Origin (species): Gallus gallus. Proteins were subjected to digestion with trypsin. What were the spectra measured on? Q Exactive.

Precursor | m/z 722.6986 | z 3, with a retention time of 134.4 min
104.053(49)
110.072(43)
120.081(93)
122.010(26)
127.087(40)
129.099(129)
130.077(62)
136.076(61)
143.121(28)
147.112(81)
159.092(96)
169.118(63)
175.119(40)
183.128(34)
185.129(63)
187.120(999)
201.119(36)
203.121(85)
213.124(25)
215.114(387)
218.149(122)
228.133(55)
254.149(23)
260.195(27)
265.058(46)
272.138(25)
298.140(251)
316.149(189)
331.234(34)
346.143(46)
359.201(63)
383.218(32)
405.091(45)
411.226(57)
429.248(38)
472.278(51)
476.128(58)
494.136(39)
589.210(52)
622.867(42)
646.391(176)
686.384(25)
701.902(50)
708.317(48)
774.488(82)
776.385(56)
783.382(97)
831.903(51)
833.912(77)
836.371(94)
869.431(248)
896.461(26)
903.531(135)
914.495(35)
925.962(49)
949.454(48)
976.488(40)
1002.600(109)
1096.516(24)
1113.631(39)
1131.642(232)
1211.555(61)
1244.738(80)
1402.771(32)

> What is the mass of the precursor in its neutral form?
Computed: 2165.074 Da. Method: (m/z − 1.00728) × 3.

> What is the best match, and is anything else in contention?
DVTIADC(+45.99)GTIEVEKPFAIAK (confident)

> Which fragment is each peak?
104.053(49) [n/a]
110.072(43) [n/a]
120.081(93) [immonium F]
122.010(26) [n/a]
127.087(40) [n/a]
129.099(129) [n/a]
130.077(62) [n/a]
136.076(61) [n/a]
143.121(28) [n/a]
147.112(81) [y1+]
159.092(96) [n/a]
169.118(63) [n/a]
175.119(40) [n/a]
183.128(34) [n/a]
185.129(63) [internal IA]
187.120(999) [n/a]
201.119(36) [n/a]
203.121(85) [n/a]
213.124(25) [n/a]
215.114(387) [n/a]
218.149(122) [y2+]
228.133(55) [n/a]
254.149(23) [n/a]
260.195(27) [n/a]
265.058(46) [n/a]
272.138(25) [n/a]
298.140(251) [b3-H2O+]
316.149(189) [b3+]
331.234(34) [y3+]
346.143(46) [n/a]
359.201(63) [n/a]
383.218(32) [n/a]
405.091(45) [n/a]
411.226(57) [b4-H2O+]
429.248(38) [internal PFAI]
472.278(51) [n/a]
476.128(58) [n/a]
494.136(39) [n/a]
589.210(52) [n/a]
622.867(42) [y11++]
646.391(176) [y6+]
686.384(25) [n/a]
701.902(50) [y13++]
708.317(48) [n/a]
774.488(82) [y7+]
776.385(56) [n/a]
783.382(97) [n/a]
831.903(51) [n/a]
833.912(77) [y15++]
836.371(94) [n/a]
869.431(248) [y16++]
896.461(26) [n/a]
903.531(135) [y8+]
914.495(35) [n/a]
925.962(49) [y17++]
949.454(48) [n/a]
976.488(40) [y18++]
1002.600(109) [y9+]
1096.516(24) [n/a]
1113.631(39) [y10-H2O+]
1131.642(232) [y10+]
1211.555(61) [n/a]
1244.738(80) [y11+]
1402.771(32) [y13+]

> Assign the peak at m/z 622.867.
m/z 622.867 is due to y11++, that is, the last 11 residues (IEVEKPFAIAK), charge 2+.

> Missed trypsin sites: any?
There are none.

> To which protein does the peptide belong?
Peptidyl-prolyl cis-trans isomerase B (PPIB, P24367), residues 187 to 206; it is shared, with other genes numbering 1.